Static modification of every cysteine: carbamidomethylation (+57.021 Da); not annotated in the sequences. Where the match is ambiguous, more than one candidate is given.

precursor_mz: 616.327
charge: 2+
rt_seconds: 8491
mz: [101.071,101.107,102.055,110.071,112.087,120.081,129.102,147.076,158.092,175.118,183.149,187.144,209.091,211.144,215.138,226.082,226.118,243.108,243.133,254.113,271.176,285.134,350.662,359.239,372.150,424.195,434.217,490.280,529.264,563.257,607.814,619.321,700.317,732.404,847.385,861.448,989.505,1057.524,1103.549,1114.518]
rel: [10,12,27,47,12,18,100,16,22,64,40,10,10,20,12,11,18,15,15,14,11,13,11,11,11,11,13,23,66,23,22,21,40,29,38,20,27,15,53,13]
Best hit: KNQELEMALR
Certainty: 99%
Alternative assignments: nothing close
Modified residues: none
Calculated monoisotopic mass: 1230.6391 Da
Explained intensity: 53%
Bond coverage: 8 of 9
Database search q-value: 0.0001
From protein: BMA-MYO-3 (Bma-myo-3, A0A1P6BIP7)
Species: Brugia malayi
Order taken from the database: A8-L9
Peak identities: {"175.118": "y1", "359.239": "y3", "490.280": "y4", "619.321": "y5", "732.404": "y6", "861.448": "y7", "989.505": "y8", "1103.549": "y9", "1057.524": "b9", "529.264": "b9++", "158.092": "y1-NH3", "271.176": "y2-NH3", "226.118": "b2-NH3", "101.107": "a1", "607.814": "precursor-NH3++", "215.138": "internal EL-CO", "243.108": "internal NQ", "243.133": "internal EL", "372.150": "internal NQE", "101.071": "immonium Q", "102.055": "immonium E", "112.087": "immonium R-NH3"}
Likely co-fragmented peptide: SSPLFHEQMR, 2+, precursor 616.30. Ions: y3 434.217, y4 563.257, y5 700.317, y6 847.385

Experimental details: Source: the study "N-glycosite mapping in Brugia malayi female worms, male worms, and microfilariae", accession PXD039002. Sample organism: Brugia malayi. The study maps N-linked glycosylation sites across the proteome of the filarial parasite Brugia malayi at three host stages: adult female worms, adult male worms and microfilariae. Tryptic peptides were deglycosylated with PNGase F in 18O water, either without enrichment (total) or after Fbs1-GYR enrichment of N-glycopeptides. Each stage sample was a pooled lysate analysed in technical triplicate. Proteins were digested with trypsin. The experiment used Q Exactive as its mass spectrometer.